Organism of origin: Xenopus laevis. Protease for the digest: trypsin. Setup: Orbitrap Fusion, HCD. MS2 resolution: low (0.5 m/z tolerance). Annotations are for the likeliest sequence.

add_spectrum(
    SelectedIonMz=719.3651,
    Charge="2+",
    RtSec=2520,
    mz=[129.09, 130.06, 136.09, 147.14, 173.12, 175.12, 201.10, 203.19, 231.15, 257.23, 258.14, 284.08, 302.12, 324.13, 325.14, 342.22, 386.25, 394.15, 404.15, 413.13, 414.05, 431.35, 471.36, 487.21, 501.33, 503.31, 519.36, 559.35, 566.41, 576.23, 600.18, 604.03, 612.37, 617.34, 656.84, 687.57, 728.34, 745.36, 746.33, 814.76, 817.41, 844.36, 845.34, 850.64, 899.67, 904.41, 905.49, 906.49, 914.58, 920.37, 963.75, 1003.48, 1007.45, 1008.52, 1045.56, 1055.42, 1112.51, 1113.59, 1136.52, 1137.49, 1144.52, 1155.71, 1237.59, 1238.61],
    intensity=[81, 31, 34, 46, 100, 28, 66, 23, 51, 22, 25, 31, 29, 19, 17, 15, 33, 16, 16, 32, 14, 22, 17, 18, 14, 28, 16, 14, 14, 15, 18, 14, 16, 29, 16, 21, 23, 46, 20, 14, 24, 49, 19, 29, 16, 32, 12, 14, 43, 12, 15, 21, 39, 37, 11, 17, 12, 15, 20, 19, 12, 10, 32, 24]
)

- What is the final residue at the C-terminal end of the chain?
  Lysine (K).

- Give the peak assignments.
  147.14 y1 +K | 404.15 y3 +EQ | 503.31 y4 +V | 617.34 y5 +N | 745.36 y6 +Q | 844.36 y7 +V | 1007.45 y8 +Y | 1136.52 y9 +E | 1237.59 y10 +T | 201.10 b2 +SL | 302.12 b3 +T | 129.09 y1-H2O | 257.23 y2-H2O | 258.14 y2-NH3 | 728.34 y6-NH3 | 284.08 b3-H2O | 413.13 b4-H2O | 576.23 b5-H2O | 173.12 a2 | 136.09 imm(Y) | 746.33 y6 13C | 845.34 y7 13C | 1238.61 y10 13C

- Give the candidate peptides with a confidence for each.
  SLTEYVQNVEQK, near certain

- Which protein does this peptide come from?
  Kinesin-like protein (kif5b.L, A0A1L8FVE2), residues 641 to 652.

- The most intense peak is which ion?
  m/z 173.12 is assigned as a2, that is, the first 2 residues (SL), charge 1+, minus CO.

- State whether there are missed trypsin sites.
  Count: 0.